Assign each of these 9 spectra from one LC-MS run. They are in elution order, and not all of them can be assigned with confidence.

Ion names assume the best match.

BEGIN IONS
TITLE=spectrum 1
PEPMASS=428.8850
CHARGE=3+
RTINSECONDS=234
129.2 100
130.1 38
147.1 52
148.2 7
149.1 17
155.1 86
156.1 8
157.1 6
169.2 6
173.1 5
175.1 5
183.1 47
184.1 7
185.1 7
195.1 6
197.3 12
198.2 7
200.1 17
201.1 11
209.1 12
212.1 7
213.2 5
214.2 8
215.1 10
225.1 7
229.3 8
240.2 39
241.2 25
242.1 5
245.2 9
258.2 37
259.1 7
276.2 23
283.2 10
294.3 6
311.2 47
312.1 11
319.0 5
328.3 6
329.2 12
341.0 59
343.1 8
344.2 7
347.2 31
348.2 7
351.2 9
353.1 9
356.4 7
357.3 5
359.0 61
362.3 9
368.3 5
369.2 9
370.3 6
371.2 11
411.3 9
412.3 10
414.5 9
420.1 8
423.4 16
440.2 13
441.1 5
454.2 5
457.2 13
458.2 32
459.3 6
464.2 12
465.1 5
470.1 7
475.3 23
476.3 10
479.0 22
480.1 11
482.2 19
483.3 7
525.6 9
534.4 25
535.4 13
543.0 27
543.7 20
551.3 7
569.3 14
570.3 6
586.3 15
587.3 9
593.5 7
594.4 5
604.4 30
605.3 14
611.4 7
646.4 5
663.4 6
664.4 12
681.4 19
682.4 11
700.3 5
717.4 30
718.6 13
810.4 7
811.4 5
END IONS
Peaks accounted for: 147.1: y1, 276.2: y2, 347.2: y3, 475.3: y4, 604.4: y5, 717.4: y6, 359.0: y6++, 423.4: y7++, 479.0: y8++, 543.0: y9++, 329.2: b3, 440.2: b4, 681.4: b6, 341.0: b6++, 810.4: b7, 129.2: y1-H2O, 258.2: y2-H2O, 457.2: y4-H2O, 458.2: y4-NH3, 183.1: b2-H2O, 311.2: b3-H2O, 663.4: b6-H2O, 173.1: a2, 441.1: b4 iso1, 459.3: y4-NH3 iso1, 476.3: y4 iso1, 605.3: y5 iso1, 682.4: b6 iso1, 718.6: y6 iso1
First choice: EAQE(-18.01)KLEQAEK
P(correct): 0.85
Chemical formula: C54H89N15O21 | Bonds covered: 9 of 10 | Source protein: Tropomyosin beta chain (TPM2, P07951) | Precursor neutral mass: 1283.633 Da

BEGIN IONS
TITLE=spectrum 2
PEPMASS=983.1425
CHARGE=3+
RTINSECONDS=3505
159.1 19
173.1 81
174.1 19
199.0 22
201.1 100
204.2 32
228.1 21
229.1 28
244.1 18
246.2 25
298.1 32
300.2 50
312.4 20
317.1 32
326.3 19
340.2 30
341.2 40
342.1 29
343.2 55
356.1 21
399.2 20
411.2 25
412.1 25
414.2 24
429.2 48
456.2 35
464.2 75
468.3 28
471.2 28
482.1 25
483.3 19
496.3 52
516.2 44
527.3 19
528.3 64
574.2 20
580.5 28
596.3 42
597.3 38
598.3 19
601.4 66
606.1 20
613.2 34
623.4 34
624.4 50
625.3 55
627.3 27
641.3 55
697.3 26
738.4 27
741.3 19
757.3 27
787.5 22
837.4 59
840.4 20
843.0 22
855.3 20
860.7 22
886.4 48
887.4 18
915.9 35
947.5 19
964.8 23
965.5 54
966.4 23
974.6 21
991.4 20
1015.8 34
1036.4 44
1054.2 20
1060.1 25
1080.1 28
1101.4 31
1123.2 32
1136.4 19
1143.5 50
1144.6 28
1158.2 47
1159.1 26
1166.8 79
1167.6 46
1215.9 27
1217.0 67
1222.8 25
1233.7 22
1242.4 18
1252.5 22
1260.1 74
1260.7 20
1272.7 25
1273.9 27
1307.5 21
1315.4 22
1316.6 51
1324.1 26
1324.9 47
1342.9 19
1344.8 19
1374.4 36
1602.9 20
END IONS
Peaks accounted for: 204.2: y2, 317.1: y3, 464.2: y4, 601.4: y5, 787.5: y6, 886.4: y7, 1143.5: y9, 1272.7: y10, 1036.4: y17++, 1123.2: y19++, 1166.8: y20++, 1215.9: y21++, 1324.1: y23++, 201.1: b2, 300.2: b3, 429.2: b4, 516.2: b5, 411.2: b4-H2O, 173.1: a2, 159.1: immonium W, 887.4: y7 iso1, 1144.6: y9 iso1
First choice: SLVESVSSSPNKESNEEEQVWHFLGK isolated at M+1
P(correct): 0.35
Close rivals: SLVESVSSSPNKESNEEEQ(+0.98)VWHFLGK (0.25); SLVESVSSSPN(+0.98)KESNEEEQVWHFLGK (0.20); SLVESVSSSPNKESN(+0.98)EEEQVWHFLGK (0.10)
Source protein: Inorganic pyrophosphatase 2, mitochondrial (PPA2, Q9H2U2) | Precursor neutral mass: 2946.406 Da (M+1 peak)

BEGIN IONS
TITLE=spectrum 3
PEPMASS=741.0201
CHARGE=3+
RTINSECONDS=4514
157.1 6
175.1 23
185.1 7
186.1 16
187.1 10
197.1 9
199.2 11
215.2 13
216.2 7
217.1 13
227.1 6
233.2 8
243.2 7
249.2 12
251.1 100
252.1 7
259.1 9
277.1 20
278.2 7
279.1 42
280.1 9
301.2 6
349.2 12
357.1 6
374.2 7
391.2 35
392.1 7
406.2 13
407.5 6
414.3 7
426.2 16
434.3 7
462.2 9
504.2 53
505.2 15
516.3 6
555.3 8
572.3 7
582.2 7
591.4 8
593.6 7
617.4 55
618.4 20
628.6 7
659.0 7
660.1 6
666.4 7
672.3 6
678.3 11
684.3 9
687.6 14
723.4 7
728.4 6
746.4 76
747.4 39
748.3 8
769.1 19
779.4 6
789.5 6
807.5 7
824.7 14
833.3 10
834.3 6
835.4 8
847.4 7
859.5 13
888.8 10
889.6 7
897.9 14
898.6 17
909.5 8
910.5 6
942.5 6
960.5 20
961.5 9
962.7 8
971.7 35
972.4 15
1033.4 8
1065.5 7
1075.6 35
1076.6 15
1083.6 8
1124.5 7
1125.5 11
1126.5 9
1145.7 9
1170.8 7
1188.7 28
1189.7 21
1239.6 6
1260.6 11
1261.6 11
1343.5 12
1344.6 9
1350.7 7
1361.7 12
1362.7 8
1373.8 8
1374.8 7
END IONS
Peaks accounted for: 175.1: y1, 391.2: y3, 504.2: y4, 617.4: y5, 746.4: y6, 859.5: y7, 960.5: y8, 1075.6: y9, 1188.7: y10, 659.0: y11++, 1373.8: y12, 687.6: y12++, 769.1: y13++, 897.9: y15++, 971.7: y16++, 279.1: b2, 426.2: b3, 555.3: b4, 684.3: b5, 847.4: b6, 1260.6: b10, 1361.7: b11, 728.4: y6-H2O, 942.5: y8-H2O, 824.7: y14-H2O++, 251.1: a2, 392.1: y3 iso1, 505.2: y4 iso1, 618.4: y5 iso1, 747.4: y6 iso1, 961.5: y8 iso1, 1076.6: y9 iso1, 1189.7: y10 iso1, 1261.6: b10 iso1, 1362.7: b11 iso1, 1374.8: y12 iso1
First choice: DYFEEYGKIDTIEIITDR isolated at M+1
P(correct): 0.90
Chemical formula: C100H150N22O35 | Bonds covered: 15 of 17 | Source protein: Heterogeneous nuclear ribonucleoproteins A2/B1 (HNRNPA2B1, P22626) | Precursor neutral mass: 2220.038 Da (M+1 peak)

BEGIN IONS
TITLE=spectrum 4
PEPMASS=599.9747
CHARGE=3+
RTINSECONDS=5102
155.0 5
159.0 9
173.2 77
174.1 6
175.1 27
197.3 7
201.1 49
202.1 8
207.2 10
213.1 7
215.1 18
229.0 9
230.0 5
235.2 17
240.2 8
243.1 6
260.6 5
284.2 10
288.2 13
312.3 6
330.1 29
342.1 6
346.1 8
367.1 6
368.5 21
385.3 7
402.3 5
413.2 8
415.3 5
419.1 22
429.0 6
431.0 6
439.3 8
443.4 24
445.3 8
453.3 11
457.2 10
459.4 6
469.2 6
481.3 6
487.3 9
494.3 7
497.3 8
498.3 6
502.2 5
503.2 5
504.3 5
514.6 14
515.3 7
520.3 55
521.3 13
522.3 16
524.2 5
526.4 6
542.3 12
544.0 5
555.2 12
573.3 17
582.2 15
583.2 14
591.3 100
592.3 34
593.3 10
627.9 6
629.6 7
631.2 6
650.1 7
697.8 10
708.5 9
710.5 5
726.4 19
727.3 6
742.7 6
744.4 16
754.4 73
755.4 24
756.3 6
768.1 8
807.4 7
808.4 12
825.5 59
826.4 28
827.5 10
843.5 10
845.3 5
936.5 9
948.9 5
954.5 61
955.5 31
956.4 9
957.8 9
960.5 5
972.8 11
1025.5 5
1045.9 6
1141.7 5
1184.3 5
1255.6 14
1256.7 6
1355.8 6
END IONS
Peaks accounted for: -
First choice: no peptide assigned
Precursor neutral mass: 1796.902 Da

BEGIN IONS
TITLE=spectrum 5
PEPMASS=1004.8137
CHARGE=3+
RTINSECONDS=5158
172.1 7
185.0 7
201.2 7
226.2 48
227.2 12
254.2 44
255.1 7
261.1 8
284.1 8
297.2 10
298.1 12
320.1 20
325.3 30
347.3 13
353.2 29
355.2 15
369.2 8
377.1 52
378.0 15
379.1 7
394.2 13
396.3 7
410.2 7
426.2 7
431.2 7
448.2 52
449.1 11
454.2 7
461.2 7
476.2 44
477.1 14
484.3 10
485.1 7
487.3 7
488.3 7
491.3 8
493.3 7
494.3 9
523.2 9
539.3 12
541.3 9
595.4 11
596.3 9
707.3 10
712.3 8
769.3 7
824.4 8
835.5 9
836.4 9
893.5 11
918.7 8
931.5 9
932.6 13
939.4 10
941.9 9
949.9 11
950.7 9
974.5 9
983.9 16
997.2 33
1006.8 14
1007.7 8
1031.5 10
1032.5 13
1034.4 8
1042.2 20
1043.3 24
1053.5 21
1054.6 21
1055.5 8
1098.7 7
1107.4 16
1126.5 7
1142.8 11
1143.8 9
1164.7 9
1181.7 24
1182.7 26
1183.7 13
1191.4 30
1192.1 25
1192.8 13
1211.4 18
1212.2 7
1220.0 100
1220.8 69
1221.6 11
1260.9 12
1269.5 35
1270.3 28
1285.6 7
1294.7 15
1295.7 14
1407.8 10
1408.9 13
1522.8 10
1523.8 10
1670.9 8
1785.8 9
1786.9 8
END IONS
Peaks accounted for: 347.3: y3, 494.3: y4, 595.4: y5, 298.1: y5++, 824.4: y7, 939.4: y8, 1053.5: y9, 1181.7: y10, 1294.7: y11, 1407.8: y12, 1522.8: y13, 835.5: y14++, 949.9: y16++, 1107.4: y19++, 1142.8: y20++, 1191.4: y21++, 1220.0: y22++, 1269.5: y23++, 320.1: b3, 377.1: b4, 476.2: b5, 712.3: b8-NH3, 448.2: a5, 378.0: b4 iso1, 477.1: b5 iso1, 1295.7: y11 iso1, 1523.8: y13 iso1
First choice: C(+47.98)APGVVGPAEADIDFDIIKNDNDTFTVK
P(correct): 0.85
Chemical formula: C130H202N32O48S | Bonds covered: 19 of 27 | Source protein: Filamin-C (FLNC, Q14315) | Precursor neutral mass: 3011.419 Da

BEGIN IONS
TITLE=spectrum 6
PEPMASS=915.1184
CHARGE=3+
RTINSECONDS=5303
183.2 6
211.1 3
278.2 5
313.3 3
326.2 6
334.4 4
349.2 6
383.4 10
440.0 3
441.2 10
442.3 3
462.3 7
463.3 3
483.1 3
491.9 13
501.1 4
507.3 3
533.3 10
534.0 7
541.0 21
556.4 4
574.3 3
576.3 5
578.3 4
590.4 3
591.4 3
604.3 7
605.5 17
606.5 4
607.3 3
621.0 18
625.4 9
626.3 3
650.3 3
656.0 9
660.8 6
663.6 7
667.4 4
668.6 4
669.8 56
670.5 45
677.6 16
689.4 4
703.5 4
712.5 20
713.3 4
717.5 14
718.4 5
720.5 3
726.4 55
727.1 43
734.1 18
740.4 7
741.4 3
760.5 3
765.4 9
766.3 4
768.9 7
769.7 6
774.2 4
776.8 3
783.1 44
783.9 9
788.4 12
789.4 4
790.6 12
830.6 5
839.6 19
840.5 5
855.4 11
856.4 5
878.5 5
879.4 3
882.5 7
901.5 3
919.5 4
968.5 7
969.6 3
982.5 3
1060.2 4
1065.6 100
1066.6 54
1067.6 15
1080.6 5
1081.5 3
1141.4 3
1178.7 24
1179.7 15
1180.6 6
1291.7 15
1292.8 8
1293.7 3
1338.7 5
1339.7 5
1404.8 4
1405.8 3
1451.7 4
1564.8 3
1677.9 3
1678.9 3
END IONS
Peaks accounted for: -
First choice: unknown
Precursor neutral mass: 2742.333 Da

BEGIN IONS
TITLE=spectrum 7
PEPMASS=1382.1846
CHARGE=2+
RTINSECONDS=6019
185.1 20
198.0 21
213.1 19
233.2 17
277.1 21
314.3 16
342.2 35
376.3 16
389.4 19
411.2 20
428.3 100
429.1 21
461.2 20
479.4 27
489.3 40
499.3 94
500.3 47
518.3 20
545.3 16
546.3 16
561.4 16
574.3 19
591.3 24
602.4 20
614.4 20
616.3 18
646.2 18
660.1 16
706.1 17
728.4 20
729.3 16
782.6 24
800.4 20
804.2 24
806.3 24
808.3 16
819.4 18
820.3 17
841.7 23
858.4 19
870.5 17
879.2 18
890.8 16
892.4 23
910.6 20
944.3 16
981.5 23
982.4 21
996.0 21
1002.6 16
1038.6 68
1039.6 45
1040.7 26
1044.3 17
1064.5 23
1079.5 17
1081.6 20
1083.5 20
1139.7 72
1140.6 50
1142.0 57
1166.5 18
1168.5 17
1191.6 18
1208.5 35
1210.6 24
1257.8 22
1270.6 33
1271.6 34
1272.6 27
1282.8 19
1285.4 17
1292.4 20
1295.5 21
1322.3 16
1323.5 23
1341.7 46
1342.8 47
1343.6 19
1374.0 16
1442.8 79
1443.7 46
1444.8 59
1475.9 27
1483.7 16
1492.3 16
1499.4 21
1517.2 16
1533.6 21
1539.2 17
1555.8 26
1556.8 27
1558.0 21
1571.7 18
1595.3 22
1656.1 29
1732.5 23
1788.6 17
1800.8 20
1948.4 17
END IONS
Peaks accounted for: 428.3: y4, 499.3: y5, 614.4: y6, 728.4: y7, 981.5: y10, 1038.6: y11, 1139.7: y12, 1270.6: y13, 1341.7: y14, 1442.8: y15, 1555.8: y16, 1081.6: y21++, 213.1: b2, 342.2: b3, 489.3: b4, 602.4: b5, 1079.5: b9, 1208.5: b10, 800.4: b7-NH3, 1191.6: b10-NH3, 1475.9: b13-H2O, 185.1: a2, 574.3: a5, 314.3: a3 or y3-NH3, 1039.6: y11 iso1, 1140.6: y12 iso1, 1342.8: y14 iso1, 1443.7: y15 iso1, 1556.8: y16 iso1
First choice: IVEFLQSFDEITAMTGD(-18.01)GVNDAPALK
P(correct): 0.85
Chemical formula: C123H191N29O41S | Bonds covered: 16 of 25 | Source protein: Sarcoplasmic/endoplasmic reticulum calcium ATPase 2 (ATP2A2, P16615) | Precursor neutral mass: 2762.355 Da

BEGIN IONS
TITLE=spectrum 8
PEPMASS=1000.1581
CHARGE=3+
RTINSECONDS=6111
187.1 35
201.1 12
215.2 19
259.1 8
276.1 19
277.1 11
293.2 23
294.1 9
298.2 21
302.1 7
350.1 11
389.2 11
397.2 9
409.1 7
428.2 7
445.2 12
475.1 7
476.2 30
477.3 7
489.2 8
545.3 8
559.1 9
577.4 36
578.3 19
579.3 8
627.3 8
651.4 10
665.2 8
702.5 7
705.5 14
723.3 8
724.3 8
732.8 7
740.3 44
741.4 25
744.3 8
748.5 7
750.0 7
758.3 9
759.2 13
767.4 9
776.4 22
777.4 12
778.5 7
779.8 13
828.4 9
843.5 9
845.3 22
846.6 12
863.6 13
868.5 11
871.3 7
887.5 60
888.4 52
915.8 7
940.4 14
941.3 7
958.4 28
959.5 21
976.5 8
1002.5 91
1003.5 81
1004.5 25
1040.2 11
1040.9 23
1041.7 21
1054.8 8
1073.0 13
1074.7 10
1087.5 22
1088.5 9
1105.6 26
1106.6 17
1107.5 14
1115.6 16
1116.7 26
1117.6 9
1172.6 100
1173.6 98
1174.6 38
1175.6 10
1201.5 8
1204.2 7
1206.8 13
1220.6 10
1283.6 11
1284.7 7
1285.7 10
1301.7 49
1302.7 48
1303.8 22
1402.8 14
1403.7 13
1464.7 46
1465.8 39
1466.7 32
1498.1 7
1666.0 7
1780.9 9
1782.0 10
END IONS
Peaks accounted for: 276.1: y2, 577.4: y5, 740.3: y6, 887.5: y7, 1002.5: y8, 1115.6: y9, 1172.6: y10, 1301.7: y11, 651.4: y11++, 1464.7: y12, 732.8: y12++, 215.2: b2, 302.1: b3, 705.5: b7, 776.4: b8, 976.5: b10, 1105.6: b11, 767.4: b15++, 259.1: y2-NH3, 723.3: y6-NH3, 1283.6: y11-H2O, 845.3: b9-H2O, 958.4: b10-H2O, 1087.5: b11-H2O, 1201.5: b12-NH3, 187.1: a2, 748.5: a8, 389.2: b4 or y3, 476.2: b5 or y4, 758.3: b8-H2O or b15-H2O++, 741.4: y6 iso1, 777.4: b8 iso1, 1106.6: b11 iso1, 1302.7: y11 iso1, 1465.8: y12 iso1
First choice: TLSSSTQASIEIDSLYEGIDFYTSITR isolated at M+1
P(correct): 0.90
Chemical formula: C131H205N31O49 | Bonds covered: 15 of 26 | Source protein: Heat shock cognate 71 kDa protein (HSPA8, P11142) | Precursor neutral mass: 2997.452 Da (M+1 peak)

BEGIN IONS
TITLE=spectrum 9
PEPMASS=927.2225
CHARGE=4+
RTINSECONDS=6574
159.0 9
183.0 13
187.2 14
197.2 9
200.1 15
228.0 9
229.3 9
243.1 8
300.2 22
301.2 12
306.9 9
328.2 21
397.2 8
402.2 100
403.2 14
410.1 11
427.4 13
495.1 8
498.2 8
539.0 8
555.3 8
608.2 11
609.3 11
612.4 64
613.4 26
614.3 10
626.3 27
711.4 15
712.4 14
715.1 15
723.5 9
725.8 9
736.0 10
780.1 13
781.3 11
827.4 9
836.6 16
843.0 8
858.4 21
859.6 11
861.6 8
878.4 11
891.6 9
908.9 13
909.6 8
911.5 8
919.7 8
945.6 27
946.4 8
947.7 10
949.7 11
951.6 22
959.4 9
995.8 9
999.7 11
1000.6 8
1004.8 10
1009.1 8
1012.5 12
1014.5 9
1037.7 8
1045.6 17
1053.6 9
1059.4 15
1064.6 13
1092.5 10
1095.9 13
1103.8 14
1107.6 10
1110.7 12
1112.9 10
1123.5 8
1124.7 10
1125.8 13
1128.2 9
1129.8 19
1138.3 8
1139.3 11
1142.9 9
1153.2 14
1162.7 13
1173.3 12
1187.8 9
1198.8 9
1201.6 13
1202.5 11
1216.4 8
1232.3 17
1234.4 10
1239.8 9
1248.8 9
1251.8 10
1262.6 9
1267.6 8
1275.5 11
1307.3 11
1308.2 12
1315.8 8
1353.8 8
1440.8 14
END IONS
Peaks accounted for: 402.2: y4, 612.4: y6, 306.9: y6++, 711.4: y7, 858.4: y8, 945.6: y9, 1092.5: y10, 1045.6: y19++, 1239.8: y22++, 200.1: b2, 328.2: b3, 555.3: b5, 626.3: b6, 723.5: b7, 1064.6: b10, 1307.3: b23++, 498.2: y5-NH3, 300.2: a3, 159.0: immonium W, 403.2: y4 iso1, 613.4: y6 iso1, 859.6: y8 iso1
First choice: AQQVQAPVELYSDWLTVGHVDEFM(+15.99)SFVPIPGTK isolated at M+1
P(correct): 0.90
Chemical formula: C170H254N40O51S | Bonds covered: 14 of 32 | Source protein: Protein-arginine deiminase type-2 (PADI2, Q9Y2J8) | Precursor neutral mass: 3704.861 Da (M+1 peak)

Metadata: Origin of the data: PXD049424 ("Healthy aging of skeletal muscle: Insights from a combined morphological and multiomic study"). The biological source of the sample is Homo sapiens. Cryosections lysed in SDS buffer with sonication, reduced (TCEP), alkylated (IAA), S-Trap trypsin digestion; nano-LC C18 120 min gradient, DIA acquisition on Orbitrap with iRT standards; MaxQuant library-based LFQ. Experimental condition: material: skeletal muscle biopsy; clinical group: healthy (no neuromuscular disorder); extract: whole tissue protein lysate, tryptic digest. Peptides were produced with trypsin as the protease. Fragmentation was carried out by HCD, with Orbitrap Fusion Lumos as the instrument. Fragment masses are of low resolution, good to about 0.5 m/z.